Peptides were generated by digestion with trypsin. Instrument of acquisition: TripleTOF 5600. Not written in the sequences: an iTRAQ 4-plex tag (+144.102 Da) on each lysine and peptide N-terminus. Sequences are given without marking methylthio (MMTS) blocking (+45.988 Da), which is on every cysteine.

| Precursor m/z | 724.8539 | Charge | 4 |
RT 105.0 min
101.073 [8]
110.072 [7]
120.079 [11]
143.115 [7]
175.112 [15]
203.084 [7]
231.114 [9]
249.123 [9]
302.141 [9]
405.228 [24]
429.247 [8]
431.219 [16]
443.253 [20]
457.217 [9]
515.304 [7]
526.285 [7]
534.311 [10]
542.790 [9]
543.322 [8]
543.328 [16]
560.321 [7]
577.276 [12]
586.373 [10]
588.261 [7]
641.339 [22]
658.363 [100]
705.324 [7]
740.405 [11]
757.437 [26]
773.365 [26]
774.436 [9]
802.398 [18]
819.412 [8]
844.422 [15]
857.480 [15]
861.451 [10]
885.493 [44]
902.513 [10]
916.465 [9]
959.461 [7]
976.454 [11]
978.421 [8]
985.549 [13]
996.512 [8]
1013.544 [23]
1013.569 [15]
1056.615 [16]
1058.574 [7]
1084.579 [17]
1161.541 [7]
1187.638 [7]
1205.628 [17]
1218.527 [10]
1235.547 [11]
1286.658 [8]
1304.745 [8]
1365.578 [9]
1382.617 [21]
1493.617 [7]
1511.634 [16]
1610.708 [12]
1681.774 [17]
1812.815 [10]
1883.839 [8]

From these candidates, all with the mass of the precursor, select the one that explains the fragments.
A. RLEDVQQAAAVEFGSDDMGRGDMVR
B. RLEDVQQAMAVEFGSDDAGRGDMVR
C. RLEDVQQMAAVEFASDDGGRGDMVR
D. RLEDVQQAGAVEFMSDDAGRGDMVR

Best fit: B
b and y ion matches: 12 for A, 21 for B, 15 for C and 15 for D.

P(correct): 99%
Ion assignments: b4 at 658.363 | b6 at 885.493 | b5 at 757.437 | y7-NH3 at 773.365 | y3 at 405.228 | b7 at 1013.544 | b4-NH3 at 641.339 | y13 at 1382.617 | b6++ at 443.253 | b8 at 1084.579 | y16 at 1681.774 | b3 at 543.328 | y8++ at 431.219 | y14 at 1511.634 | y8-NH3 at 844.422 | a7 at 985.549 | y5 at 577.276 | y15 at 1610.708 | b5-NH3 at 740.405 | y12 at 1235.547 | y9 at 976.454 | immonium F at 120.079 | y17 at 1812.815 | y8 at 861.451 | y12-NH3 at 1218.527 | y13-NH3 at 1365.578 | internal-MV at 231.114 | b8++ at 542.790 | b7-NH3 at 996.512 | y18 at 1883.839 | b10 at 1286.658 | internal-AM at 203.084 | y14-H2O at 1493.617